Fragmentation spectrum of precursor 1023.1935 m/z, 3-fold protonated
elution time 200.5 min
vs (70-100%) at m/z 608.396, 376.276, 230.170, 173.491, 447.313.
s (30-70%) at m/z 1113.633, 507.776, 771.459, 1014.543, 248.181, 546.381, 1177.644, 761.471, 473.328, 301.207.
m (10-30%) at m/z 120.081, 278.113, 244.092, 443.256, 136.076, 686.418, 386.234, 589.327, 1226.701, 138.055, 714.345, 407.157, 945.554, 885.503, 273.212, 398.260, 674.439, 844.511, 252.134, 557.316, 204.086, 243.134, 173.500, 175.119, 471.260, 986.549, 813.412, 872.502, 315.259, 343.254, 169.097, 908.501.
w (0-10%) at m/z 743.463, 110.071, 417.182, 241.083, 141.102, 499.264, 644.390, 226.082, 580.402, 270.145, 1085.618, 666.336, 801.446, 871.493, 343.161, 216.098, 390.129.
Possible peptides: {"[TMT6plex]-APPIYNEVLEFDDGTPATM[Oxidation]SQVAK[TMT6plex]": "near certain"}
PTMs: a TMT 6/10/11-plex tag on the N-terminus, oxidation on M19 and a TMT 6/10/11-plex tag on K24; Calculated mass: 3066.5625 Da; Precursor mass error: -1.3 ppm; Matched intensity: 65%; Observed mass: 3066.559 Da; Specificity: one end was not made by the enzyme
Marked peaks: y1 376.276, y2 447.313, y3 546.381, y4 674.439, y5 761.471, y6 908.501, y9 1177.644, y9++ 589.327, b1 301.207, b2 398.260, b4 608.396, b5 771.459, b6 885.503, b7 1014.543, b9 1226.701, y5-H2O 743.463, y6-CH4SO 844.511, y7-CH4SO 945.554, a1 273.212, a4 580.402, a7 986.549, internal PA-CO 141.102, internal PA 169.097, internal SQ 216.098, internal NE-H2O 226.082, internal LE 243.134, internal NE 244.092, internal TPA-H2O 252.134, internal TPA 270.145, internal YN 278.113, internal NEV 343.161, internal YNE 407.157, internal PATM[Oxidation] 417.182, internal PPIY 471.260, internal PPIYNE 714.345, immonium F 120.081, immonium Y 136.076, cleaved tag 230.170

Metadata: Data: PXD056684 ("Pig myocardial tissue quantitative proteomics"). Source species: Sus scrofa domesticus. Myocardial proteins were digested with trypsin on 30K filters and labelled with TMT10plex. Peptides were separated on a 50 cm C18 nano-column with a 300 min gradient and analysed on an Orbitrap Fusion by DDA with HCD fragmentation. Experimental condition: strain: Large White; material: myocardial tissue. The proteins underwent trypsin digestion. Measured on Orbitrap Fusion (HCD).